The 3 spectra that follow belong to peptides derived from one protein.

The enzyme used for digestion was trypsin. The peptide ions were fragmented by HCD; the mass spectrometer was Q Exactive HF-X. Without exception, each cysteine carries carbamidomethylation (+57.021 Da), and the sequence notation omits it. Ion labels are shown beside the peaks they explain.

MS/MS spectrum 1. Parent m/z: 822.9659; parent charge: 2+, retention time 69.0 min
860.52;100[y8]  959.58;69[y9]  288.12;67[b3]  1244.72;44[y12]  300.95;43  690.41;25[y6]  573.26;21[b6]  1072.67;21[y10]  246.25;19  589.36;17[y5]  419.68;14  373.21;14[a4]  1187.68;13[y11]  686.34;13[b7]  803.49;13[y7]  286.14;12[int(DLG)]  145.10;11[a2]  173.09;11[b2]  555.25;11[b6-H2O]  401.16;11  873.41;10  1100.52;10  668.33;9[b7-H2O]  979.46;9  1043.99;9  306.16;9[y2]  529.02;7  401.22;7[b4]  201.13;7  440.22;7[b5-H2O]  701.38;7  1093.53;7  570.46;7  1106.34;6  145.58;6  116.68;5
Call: TADLGDIVGITGLLMR (99%)

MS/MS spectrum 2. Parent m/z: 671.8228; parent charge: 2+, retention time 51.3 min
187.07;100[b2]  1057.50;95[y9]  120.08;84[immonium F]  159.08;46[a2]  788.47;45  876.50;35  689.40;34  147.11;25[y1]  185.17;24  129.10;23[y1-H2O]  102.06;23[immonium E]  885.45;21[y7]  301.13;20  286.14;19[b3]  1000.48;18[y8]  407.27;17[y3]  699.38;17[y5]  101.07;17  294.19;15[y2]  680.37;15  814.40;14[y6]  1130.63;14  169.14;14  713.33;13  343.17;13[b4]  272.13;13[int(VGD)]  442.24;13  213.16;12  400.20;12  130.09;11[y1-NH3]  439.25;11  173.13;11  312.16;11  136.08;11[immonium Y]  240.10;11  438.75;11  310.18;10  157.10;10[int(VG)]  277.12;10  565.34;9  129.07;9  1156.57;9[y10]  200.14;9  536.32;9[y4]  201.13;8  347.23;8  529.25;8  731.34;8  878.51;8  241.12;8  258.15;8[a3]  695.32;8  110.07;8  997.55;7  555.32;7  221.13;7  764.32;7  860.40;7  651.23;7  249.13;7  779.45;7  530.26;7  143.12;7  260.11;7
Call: DAVGDADYELFK (99%)
Apparently also in the isolation window: YHVETTFEQPVDFASIK [z=3] - b2 at 301.13, y3 at 347.23, b3 at 400.20, b4 at 529.25, y5 at 565.34, y6 at 680.37, y8 at 876.50

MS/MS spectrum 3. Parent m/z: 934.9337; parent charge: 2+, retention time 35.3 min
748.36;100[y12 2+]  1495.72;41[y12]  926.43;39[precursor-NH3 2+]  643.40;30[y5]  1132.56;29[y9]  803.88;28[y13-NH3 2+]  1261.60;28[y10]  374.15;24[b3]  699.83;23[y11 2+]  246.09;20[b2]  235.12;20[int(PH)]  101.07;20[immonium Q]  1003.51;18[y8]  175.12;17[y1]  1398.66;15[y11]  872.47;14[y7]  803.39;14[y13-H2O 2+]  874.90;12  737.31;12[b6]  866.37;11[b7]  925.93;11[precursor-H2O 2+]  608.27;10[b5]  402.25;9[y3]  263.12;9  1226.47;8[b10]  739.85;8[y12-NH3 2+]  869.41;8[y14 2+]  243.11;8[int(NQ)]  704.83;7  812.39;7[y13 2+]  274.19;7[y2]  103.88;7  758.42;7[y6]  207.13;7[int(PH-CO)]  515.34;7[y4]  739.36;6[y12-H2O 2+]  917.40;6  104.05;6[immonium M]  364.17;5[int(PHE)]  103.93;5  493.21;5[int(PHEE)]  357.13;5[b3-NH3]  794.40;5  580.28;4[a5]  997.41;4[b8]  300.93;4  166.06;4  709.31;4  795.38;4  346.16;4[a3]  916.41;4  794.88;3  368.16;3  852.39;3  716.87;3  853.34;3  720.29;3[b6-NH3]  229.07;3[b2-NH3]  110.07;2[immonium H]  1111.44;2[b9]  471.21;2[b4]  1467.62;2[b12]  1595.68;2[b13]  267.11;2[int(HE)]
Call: MNQPHEEMNDQLQVR (99%)

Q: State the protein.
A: Lysine--tRNA ligase (lysS, A0A291BXU3, Brochothrix thermosphacta).

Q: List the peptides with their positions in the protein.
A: MNQPHEEMNDQLQVR (10-24), DAVGDADYELFK (105-116), TADLGDIVGITGLLMR (117-132).

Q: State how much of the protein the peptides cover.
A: 43 of its 506 residues (8%).